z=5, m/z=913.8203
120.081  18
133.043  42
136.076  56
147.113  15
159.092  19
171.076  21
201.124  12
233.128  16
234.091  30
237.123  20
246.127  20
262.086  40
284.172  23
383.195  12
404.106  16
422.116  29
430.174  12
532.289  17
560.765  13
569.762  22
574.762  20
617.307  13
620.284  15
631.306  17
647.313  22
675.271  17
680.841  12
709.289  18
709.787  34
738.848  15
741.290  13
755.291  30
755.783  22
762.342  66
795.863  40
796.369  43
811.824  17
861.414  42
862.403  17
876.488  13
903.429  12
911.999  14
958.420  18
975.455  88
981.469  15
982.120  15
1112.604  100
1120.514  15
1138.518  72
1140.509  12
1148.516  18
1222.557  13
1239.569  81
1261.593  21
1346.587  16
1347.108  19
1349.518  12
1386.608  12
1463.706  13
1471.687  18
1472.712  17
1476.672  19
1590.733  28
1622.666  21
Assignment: C[Carbamidomethyl]TC[Carbamidomethyl]VGNGRGEWAC[Carbamidomethyl]IPYSQLRDQC[Carbamidomethyl]IVDDITYNVN[Deamidated]DTFHK as its M+2 isotope [probable, 90%]
Elemental formula: C193H292N56O65S4; Monoisotopic mass: 4562.0148 Da; Bonds covered: 12 of 37
Assignments: 120.081 (imm. F); 133.043 (a_1); 136.076 (imm. Y); 147.113 (y_1); 159.092 (imm. W); 234.091 (a_2); 262.086 (b_2); 284.172 (y_2); 404.106 (b_3-18); 422.116 (b_3); 532.289 (y_4); 569.762 (y_9^2+); 620.284 (y_10^2+); 647.313 (y_5); 762.342 (y_6); 861.414 (y_7); 958.420 (y_8-17); 975.455 (y_8); 981.469 (y_24^3+); 1120.514 (y_9-18); 1138.518 (y_9); 1239.569 (y_10); 1471.687 (y_24^2+)

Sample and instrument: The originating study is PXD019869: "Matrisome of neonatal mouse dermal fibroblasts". The biological source of the sample is Mus musculus. Sample details: material: extracellular matrix deposited by neonatal dermal fibroblasts; genotype: Spag17 heterozygous; extract: decellularized matrix, urea solubilized, deglycosylated, Lys-C/trypsin digest. The digesting enzyme was trypsin. The instrument in this experiment was LTQ Orbitrap Velos.